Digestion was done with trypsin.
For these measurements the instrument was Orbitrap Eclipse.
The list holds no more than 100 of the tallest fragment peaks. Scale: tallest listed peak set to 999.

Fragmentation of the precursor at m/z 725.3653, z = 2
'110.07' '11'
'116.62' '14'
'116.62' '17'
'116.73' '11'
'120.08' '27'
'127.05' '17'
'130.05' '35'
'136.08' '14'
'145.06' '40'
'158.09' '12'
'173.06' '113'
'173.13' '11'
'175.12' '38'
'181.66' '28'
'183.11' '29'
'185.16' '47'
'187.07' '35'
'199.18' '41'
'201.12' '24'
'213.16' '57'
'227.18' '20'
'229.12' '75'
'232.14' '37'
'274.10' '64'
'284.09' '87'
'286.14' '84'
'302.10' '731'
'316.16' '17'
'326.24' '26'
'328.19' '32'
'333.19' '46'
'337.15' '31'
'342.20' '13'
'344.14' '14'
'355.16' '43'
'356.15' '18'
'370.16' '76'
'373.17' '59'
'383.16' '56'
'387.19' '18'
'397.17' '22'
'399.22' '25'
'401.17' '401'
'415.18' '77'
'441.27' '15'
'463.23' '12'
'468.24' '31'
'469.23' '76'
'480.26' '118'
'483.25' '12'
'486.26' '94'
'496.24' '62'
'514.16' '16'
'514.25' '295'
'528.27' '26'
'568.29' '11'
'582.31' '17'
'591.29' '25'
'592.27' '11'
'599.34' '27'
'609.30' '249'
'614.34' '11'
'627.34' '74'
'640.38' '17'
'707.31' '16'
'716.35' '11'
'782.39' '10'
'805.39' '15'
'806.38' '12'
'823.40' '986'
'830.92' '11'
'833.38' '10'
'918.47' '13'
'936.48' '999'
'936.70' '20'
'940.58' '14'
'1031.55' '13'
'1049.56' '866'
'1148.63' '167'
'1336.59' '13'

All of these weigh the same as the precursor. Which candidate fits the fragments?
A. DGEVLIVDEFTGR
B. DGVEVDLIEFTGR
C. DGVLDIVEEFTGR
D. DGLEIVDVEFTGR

A (DGEVLIVDEFTGR). Series b and y, matched ions: 14 for A, 8 for B, 6 for C and 11 for D.

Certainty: 99%
Fragment ions:
  175.12 y1+
  232.14 y2+
  333.19 y3+
  480.26 y4+
  609.30 y5+
  823.40 y7+
  936.48 y8+
  1049.56 y9+
  1148.63 y10+
  173.06 b2+
  302.10 b3+
  401.17 b4+
  514.25 b5+
  627.34 b6+
  158.09 y1-NH3+
  316.16 y3-NH3+
  463.23 y4-NH3+
  591.29 y5-H2O+
  592.27 y5-NH3+
  918.47 y8-H2O+
  1031.55 y9-H2O+
  284.09 b3-H2O+
  383.16 b4-H2O+
  496.24 b5-H2O+
  145.06 a2+
  274.10 a3+
  373.17 a4+
  486.26 a5+
  599.34 a6+
  185.16 internal VL-CO
  187.07 internal GE
  199.18 internal LI-CO
  201.12 internal EV-CO
  213.16 internal VL
  227.18 internal LI
  229.12 internal EV
  286.14 internal GEV
  326.24 internal VLI
  328.19 internal IVD
  342.20 internal EVL
  344.14 internal VDE
  399.22 internal GEVL
  441.27 internal LIVD
  120.08 immonium F